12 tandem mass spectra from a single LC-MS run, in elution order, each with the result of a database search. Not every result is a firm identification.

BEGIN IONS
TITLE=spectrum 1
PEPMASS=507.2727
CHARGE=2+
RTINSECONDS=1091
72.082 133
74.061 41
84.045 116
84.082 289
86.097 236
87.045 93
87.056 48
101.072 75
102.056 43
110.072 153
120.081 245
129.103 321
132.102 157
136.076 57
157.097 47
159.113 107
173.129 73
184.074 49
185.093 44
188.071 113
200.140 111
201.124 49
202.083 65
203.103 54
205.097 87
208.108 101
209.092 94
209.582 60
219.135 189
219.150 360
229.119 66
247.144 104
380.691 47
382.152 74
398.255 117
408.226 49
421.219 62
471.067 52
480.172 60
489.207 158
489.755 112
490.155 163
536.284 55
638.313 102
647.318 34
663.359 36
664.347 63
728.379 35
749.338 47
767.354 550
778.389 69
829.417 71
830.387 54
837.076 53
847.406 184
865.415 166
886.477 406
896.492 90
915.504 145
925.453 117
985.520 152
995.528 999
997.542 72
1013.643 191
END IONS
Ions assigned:
* 84.045 = imm(Q-17)
* 84.082 = imm(K-17)
* 86.097 = imm(L/I)
* 87.056 = imm(N)
* 101.072 = a_1
* 132.102 = y_1
* 201.124 = y_2-18
* 208.108 = b_2-18
* 209.092 = b_2-17
* 219.135 = y_2
* 408.226 = b_4-17
* 536.284 = b_5-17
* 663.359 = b_6-18
* 664.347 = b_6-17
* 778.389 = b_7-17
* 865.415 = b_8-17
Hits:
- QPAKQQNSL, strong, 90%
Modified residues: none; Molecular formula: C42H72N14O15; Error: +0.7 ppm; From protein: m7GpppN-mRNA hydrolase (DCP2, Q8IU60)

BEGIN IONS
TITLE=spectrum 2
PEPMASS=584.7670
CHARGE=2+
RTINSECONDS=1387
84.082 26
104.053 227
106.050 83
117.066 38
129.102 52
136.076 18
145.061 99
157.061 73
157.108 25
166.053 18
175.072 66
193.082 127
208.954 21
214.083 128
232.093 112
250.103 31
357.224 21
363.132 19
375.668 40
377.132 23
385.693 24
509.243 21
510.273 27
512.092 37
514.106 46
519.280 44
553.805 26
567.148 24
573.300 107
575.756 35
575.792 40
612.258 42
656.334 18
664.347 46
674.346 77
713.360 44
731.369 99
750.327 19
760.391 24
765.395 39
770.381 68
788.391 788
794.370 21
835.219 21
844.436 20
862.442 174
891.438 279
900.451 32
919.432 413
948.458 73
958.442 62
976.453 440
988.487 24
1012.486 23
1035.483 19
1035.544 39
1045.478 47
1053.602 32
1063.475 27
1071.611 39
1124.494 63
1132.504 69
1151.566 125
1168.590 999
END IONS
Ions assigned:
* 104.053 = imm(M)
* 106.050 = y_1
* 117.066 = internal GS-28
* 145.061 = internal GS
* 175.072 = y_2-18
* 193.082 = y_2
* 232.093 = y_3-18
* 250.103 = y_3
* 357.224 = b_3
* 363.132 = y_4-18
* 385.693 = b_8-18(2+)
* 573.300 = b_5
* 575.756 = parent-18(2+)
* 656.334 = b_6-18
* 674.346 = b_6
* 713.360 = b_7-18
* 731.369 = b_7
* 760.391 = a_8
* 770.381 = b_8-18
* 788.391 = b_8
* 891.438 = a_9
* 919.432 = b_9
* 948.458 = a_10
* 958.442 = b_10-18
* 976.453 = b_10
* 1045.478 = b_11-18
Hits:
- RLSSETGGMGSS, very strong, 99%
Modified residues: none; Molecular formula: C44H77N15O20S; Error: +0.4 ppm; From protein: Poly(rC)-binding protein 2 (PCBP2, Q15366)

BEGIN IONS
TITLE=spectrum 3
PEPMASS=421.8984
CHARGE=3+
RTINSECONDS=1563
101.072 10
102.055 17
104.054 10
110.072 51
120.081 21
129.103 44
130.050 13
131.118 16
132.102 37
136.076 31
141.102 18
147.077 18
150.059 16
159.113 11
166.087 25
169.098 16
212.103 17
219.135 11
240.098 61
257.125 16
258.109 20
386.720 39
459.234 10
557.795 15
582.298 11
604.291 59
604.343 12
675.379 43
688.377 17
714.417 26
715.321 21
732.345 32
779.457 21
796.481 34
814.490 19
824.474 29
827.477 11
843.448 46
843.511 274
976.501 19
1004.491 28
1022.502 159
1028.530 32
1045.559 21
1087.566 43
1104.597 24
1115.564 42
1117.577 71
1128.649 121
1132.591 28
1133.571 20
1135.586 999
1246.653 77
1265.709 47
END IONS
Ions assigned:
* 101.072 = imm(Q)
* 102.055 = imm(E)
* 132.102 = y_1
* 136.076 = imm(Y)
* 219.135 = y_2
* 557.795 = b_9-18(2+)
* 1028.530 = b_8-17
* 1045.559 = b_8
* 1104.597 = a_9
* 1115.564 = b_9-17
* 1117.577 = y_9-18
* 1132.591 = b_9
* 1135.586 = y_9
Hits:
- KPRSQRYESL, strong, 90%
Modified residues: none; Molecular formula: C54H90N18O17; Error: +0.2 ppm; From protein: Large ribosomal subunit protein eL29 (RPL29, P47914)

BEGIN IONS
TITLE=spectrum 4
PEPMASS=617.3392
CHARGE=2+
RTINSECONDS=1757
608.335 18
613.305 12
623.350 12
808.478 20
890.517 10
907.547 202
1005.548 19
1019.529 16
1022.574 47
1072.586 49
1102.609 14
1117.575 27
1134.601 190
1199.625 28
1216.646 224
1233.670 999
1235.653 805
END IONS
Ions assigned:
* 608.335 = parent-18(2+)
* 890.517 = y_7-17
* 907.547 = y_7
* 1005.548 = y_8-17
* 1022.574 = y_8
* 1102.609 = y_9-17
* 1233.670 = parent
Hits:
- NPDYRKRVSV, weak, 60%

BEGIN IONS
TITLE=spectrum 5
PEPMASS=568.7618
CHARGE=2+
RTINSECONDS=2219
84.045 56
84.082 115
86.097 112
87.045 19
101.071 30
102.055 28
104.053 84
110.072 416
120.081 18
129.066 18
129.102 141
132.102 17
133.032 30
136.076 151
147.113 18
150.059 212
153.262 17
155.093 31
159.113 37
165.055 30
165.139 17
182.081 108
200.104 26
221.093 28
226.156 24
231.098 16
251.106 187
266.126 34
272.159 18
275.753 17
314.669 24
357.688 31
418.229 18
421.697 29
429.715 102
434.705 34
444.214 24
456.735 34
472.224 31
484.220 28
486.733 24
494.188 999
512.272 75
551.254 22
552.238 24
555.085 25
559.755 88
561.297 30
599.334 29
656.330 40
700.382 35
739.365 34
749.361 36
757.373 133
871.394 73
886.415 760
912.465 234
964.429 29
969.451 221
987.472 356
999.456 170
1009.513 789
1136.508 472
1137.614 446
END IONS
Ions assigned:
* 84.045 = imm(E-18)
* 101.071 = imm(Q)
* 102.055 = imm(E)
* 104.053 = imm(M)
* 110.072 = imm(H)
* 120.081 = imm(F)
* 150.059 = y_1
* 251.106 = y_2
* 266.126 = b_2
* 434.705 = b_7-18(2+)
* 559.755 = parent-18(2+)
* 656.330 = b_5
* 739.365 = b_6-18
* 757.373 = b_6
* 871.394 = y_7
* 886.415 = b_7
* 969.451 = b_8-18
* 987.472 = b_8
* 999.456 = y_8
Hits:
- HQRSFTETM, very strong, 99%
Modified residues: none; Molecular formula: C47H73N15O16S; Error: +0.9 ppm; From protein: MYG1 exonuclease (MYG1, Q9HB07)

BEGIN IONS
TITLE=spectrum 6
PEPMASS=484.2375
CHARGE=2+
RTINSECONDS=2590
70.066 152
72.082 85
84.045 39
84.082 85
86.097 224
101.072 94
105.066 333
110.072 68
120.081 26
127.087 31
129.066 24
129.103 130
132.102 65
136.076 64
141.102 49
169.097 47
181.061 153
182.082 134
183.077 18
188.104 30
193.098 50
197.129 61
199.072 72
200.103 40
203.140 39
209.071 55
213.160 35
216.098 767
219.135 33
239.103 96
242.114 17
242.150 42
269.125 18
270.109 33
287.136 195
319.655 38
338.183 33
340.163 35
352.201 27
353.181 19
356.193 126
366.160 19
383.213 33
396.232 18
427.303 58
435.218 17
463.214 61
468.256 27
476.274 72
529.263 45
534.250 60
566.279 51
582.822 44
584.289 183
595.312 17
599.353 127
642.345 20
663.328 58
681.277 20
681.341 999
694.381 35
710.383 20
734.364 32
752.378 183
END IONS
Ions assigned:
* 70.066 = imm(P)
* 84.045 = imm(Q-17)
* 86.097 = imm(L/I)
* 101.072 = imm(Q)
* 110.072 = imm(H)
* 132.102 = y_1
* 141.102 = internal AP-28
* 169.097 = internal AP
* 188.104 = a_2
* 199.072 = b_2-17
* 200.103 = internal QA
* 216.098 = b_2
* 219.135 = y_2
* 269.125 = b_3-18
* 270.109 = b_3-17
* 287.136 = b_3
* 338.183 = y_3-18
* 356.193 = y_3
* 366.160 = internal PMH
* 463.214 = internal PPMH
* 566.279 = y_5-18
* 584.289 = y_5
* 663.328 = y_6-18
* 681.341 = y_6
* 734.364 = y_7-18
* 752.378 = y_7
Hits:
- SQAPPMHSL, very strong, 99%
Modified residues: none; Molecular formula: C41H66N12O13S; Error: +1.2 ppm; From protein: Cortactin-binding protein 2 (CTTNBP2, Q8WZ74)

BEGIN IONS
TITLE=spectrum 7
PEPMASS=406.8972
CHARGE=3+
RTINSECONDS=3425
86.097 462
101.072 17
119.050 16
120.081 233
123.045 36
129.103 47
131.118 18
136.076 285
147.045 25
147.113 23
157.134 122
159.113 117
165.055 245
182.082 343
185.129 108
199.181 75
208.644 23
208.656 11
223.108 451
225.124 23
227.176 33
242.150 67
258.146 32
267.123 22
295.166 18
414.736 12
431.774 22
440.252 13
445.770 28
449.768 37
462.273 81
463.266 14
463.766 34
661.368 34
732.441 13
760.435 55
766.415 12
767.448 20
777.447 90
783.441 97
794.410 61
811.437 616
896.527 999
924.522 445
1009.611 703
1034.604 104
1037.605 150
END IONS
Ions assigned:
* 86.097 = imm(L/I)
* 101.072 = imm(Q)
* 136.076 = imm(Y)
* 182.082 = y_1
* 225.124 = b_2-17
* 242.150 = b_2
* 295.166 = y_2
* 783.441 = a_7
* 794.410 = b_7-17
* 811.437 = b_7
* 896.527 = a_8
* 924.522 = b_8
* 1009.611 = a_9
* 1037.605 = b_9
Hits:
- IQRRGPCIIY, strong, 90%
Modified residues: none; Molecular formula: C54H91N17O13S; Error: -0.4 ppm; From protein: Large ribosomal subunit protein uL4 (RPL4, P36578)

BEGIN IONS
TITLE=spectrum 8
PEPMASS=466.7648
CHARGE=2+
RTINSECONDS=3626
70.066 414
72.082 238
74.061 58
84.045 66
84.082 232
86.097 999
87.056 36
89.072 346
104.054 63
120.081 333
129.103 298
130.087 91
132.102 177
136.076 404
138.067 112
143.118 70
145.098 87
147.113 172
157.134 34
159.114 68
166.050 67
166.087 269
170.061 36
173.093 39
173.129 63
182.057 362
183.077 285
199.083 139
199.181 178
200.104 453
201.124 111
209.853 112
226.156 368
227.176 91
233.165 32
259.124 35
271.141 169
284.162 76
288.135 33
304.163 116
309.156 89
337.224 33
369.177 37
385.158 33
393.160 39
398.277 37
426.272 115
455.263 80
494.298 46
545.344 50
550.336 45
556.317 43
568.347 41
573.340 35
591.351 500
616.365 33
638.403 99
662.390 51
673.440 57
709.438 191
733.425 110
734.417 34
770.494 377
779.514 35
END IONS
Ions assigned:
* 70.066 = imm(P)
* 84.045 = imm(Q-17)
* 84.082 = imm(K-17)
* 86.097 = imm(L/I)
* 120.081 = imm(F)
* 166.087 = y_1
* 183.077 = b_2-17
* 200.104 = b_2
* 271.141 = b_3
* 426.272 = internal PKSL
* 494.298 = y_4
* 573.340 = y_5-18
* 591.351 = y_5
* 662.390 = y_6
* 733.425 = y_7
Hits:
- AQAAPKSLF, very strong, 99%
Modified residues: none; Molecular formula: C43H69N11O12; Error: +2.5 ppm; From protein: Lethal(3)malignant brain tumor-like protein 3 (L3MBTL3, Q96JM7)

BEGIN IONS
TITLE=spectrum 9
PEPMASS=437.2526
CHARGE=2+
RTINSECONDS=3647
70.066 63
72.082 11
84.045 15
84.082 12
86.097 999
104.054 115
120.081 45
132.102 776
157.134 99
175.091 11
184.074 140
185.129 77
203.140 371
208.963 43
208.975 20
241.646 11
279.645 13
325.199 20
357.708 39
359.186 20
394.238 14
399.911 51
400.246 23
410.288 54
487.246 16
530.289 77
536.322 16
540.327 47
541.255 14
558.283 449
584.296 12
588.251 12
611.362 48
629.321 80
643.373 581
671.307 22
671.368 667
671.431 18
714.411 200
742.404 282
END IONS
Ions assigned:
* 86.097 = imm(L/I)
* 104.054 = imm(M)
* 132.102 = y_1
* 175.091 = a_2
* 185.129 = y_2-18
* 203.140 = y_2
* 279.645 = b_6(2+)
* 359.186 = b_3
* 487.246 = b_5
* 530.289 = a_6
* 541.255 = b_6-17
* 558.283 = b_6
* 643.373 = a_7
* 671.368 = b_7
* 714.411 = a_8
* 742.404 = b_8
Hits:
- MARGAALAL, very strong, 99%
Modified residues: none; Molecular formula: C37H68N12O10S; Error: +0.5 ppm; From protein: CD99 antigen (CD99, P14209)

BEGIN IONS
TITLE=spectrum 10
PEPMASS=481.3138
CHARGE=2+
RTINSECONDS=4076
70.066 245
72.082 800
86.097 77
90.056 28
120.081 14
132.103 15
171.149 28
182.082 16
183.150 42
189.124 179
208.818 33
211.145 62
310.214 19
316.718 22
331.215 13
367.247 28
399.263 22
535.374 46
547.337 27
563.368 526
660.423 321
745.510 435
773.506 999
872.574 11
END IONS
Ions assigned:
* 70.066 = imm(P)
* 72.082 = imm(V)
* 86.097 = imm(L/I)
* 90.056 = y_1
* 183.150 = a_2
* 189.124 = y_2
* 211.145 = b_2
* 310.214 = internal VPL
* 367.247 = b_3
* 399.263 = y_4
* 535.374 = a_5
* 547.337 = internal PRPVP
* 563.368 = b_5
* 660.423 = b_6
* 745.510 = a_7
* 773.506 = b_7
* 872.574 = b_8
Hits:
- LPRPVPLVA, very strong, 99%
Modified residues: none; Molecular formula: C46H80N12O10; Error: +1.0 ppm; From protein: Protein unc-93 homolog B1 (UNC93B1, Q9H1C4)

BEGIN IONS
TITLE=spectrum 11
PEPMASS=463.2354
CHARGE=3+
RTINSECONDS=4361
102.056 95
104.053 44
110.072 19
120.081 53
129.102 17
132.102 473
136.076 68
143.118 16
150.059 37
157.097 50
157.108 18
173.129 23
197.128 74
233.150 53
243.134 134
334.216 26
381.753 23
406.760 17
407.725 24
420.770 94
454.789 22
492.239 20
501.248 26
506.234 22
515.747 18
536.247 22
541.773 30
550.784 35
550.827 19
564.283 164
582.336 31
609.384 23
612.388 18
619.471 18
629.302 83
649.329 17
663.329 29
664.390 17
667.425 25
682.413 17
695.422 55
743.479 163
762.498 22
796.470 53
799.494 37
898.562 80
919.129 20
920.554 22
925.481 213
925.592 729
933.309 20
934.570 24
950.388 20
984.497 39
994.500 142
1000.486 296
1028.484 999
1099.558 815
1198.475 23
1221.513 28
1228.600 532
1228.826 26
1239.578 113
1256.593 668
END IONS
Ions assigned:
* 102.056 = imm(E)
* 132.102 = y_1
* 243.134 = y_2-18
* 506.234 = b_8-17(2+)
* 564.283 = b_9(2+)
* 925.481 = b_7
* 1000.486 = a_8
* 1028.484 = b_8
* 1228.600 = a_10
* 1239.578 = b_10-17
* 1256.593 = b_10
Hits:
- RPRNWSQCVEL, strong, 90%
Modified residues: none; Molecular formula: C59H94N20O17S; Error: +1.2 ppm; From protein: Ubiquitin-like modifier-activating enzyme 6 (UBA6, A0AVT1)

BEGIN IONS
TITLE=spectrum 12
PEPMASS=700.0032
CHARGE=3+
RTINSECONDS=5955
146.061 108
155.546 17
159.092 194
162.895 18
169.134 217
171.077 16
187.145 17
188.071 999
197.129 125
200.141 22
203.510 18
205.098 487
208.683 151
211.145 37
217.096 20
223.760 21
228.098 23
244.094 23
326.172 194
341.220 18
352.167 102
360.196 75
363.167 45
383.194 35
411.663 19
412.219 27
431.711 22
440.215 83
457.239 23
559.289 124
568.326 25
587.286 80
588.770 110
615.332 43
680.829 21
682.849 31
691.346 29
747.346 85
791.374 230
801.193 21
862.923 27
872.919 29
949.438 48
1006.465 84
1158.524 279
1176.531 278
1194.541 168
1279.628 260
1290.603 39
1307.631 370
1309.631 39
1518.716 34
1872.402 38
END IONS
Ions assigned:
* 159.092 = imm(W)
* 169.134 = internal PV-28
* 197.129 = internal PV
* 205.098 = y_1
* 211.145 = internal LP
* 244.094 = internal EGG
* 326.172 = internal PVE
* 352.167 = y_2
* 383.194 = internal PVEG
* 440.215 = internal PVEGG
* 559.289 = b_5
* 587.286 = internal PVEGGF
* 588.770 = b_12-18(2+)
* 747.346 = b_7
* 791.374 = y_7
* 949.438 = b_9
* 1006.465 = b_10
* 1176.531 = b_12-18
* 1194.541 = b_12
* 1279.628 = a_13
* 1290.603 = b_13-17
* 1307.631 = b_13
Hits:
- LSDRSGMTTGSTLPVEGGFW, strong, 90%
Modified residues: none; Molecular formula: C91H140N24O31S; Error: +1.9 ppm; From protein: L-xylulose reductase (DCXR, Q7Z4W1)

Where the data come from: The material is from Homo sapiens. Tumor homogenized in CHAPS lysis buffer; MHC class I peptides immunoprecipitated with W6/32 antibody beads, dried; nano-LC C18 56-min gradient on Q Exactive HF, data-dependent top-20 MS/MS. Sample conditions: material: ovarian tumor tissue; clinical group: high-grade serous ovarian carcinoma; extract: MHC class I immunoprecipitated peptides (W6/32). The analysis was done without digesting the sample with a protease. Tandem mass spectra were obtained on Q Exactive HF.